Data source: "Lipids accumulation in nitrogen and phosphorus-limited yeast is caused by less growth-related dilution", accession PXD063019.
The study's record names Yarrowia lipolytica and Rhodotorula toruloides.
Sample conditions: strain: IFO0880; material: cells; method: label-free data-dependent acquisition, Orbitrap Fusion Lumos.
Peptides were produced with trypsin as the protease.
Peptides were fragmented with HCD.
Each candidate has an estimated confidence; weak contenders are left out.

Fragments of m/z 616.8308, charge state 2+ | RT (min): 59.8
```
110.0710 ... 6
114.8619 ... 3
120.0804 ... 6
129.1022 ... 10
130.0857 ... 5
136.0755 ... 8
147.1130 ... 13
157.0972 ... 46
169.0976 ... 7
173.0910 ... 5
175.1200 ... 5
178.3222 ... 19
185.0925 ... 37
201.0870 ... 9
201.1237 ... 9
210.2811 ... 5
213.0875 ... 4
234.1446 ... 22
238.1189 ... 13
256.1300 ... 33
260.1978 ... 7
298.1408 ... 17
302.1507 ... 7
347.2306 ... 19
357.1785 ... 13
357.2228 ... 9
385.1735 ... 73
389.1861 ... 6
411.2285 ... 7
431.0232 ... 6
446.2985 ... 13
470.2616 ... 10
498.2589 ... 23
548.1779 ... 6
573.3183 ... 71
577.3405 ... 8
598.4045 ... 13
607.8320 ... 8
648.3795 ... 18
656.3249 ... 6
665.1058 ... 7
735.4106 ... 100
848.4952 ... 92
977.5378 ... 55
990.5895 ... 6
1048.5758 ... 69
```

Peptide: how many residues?
Length: 12 residues.

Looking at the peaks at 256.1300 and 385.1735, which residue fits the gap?
The difference is 129.0435, which corresponds to glutamate (E), residue mass 129.0426.

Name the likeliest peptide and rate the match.
SPAEISAMVLSK
Reliability: high

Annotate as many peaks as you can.
y1 at 147.1130, y2 at 234.1446, y3 at 347.2306, y4 at 446.2985, y5 at 577.3405, y6 at 648.3795, y7 at 735.4106, y8 at 848.4952, y9 at 977.5378, y10 at 1048.5758, y11^2+ at 573.3183, b2 at 185.0925, b3 at 256.1300, b4 at 385.1735, b5 at 498.2589, b7 at 656.3249, y1-18 at 129.1022, y1-17 at 130.0857, b3-18 at 238.1189, a2 at 157.0972, a4 at 357.1785, a5 at 470.2616, precursor-18^2+ at 607.8320, internal-PA at 169.0976, internal-AE-28 at 173.0910, internal-AE at 201.0870, internal-IS at 201.1237, internal-PAE at 298.1408, internal-SAMV at 389.1861, internal-PAEI at 411.2285